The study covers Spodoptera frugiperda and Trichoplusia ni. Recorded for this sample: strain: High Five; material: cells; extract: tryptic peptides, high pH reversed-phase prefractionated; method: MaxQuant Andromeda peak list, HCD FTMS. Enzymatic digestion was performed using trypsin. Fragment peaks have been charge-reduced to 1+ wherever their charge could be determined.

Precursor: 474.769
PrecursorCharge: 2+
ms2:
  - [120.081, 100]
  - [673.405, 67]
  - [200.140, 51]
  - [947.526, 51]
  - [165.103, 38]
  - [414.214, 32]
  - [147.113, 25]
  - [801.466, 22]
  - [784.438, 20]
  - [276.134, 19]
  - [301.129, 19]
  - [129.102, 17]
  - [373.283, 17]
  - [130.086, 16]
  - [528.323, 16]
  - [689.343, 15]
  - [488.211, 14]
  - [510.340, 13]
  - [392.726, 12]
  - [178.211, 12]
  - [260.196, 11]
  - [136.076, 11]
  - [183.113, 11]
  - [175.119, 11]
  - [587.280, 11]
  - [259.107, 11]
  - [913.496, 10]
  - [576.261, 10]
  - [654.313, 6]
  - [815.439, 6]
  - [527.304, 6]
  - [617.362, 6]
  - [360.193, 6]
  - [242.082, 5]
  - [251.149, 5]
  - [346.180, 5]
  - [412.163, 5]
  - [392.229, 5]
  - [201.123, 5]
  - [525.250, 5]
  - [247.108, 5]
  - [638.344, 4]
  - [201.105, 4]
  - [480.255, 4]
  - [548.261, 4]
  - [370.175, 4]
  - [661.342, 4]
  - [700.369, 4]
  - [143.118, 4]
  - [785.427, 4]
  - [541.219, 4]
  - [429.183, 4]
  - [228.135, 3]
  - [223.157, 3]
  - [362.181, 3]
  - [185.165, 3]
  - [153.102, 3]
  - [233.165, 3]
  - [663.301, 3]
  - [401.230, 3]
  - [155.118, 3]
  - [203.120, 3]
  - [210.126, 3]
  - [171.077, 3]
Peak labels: 147.11 is y1, 260.20 is y2, 373.28 is y3, 510.34 is y4, 673.41 is y5, 801.47 is y6, 401.23 is y6++, 276.13 is b2, 576.26 is b4, 689.34 is b5, 129.10 is y1-H2O, 130.09 is y1-NH3, 784.44 is y6-NH3, 392.73 is y6-NH3++, 259.11 is b2-NH3, 548.26 is a4, 223.16 is HL-CO internal, 251.15 is HL internal, 301.13 is YH internal, 414.21 is YHL internal, 120.08 is immonium F, 136.08 is immonium Y
Suggested sequence: FQYHLLK
Posterior probability: 99%
Formula: C47H69N11O10 | Cleavages seen: 6 of 6 | Precursor neutral mass: 947.523 Da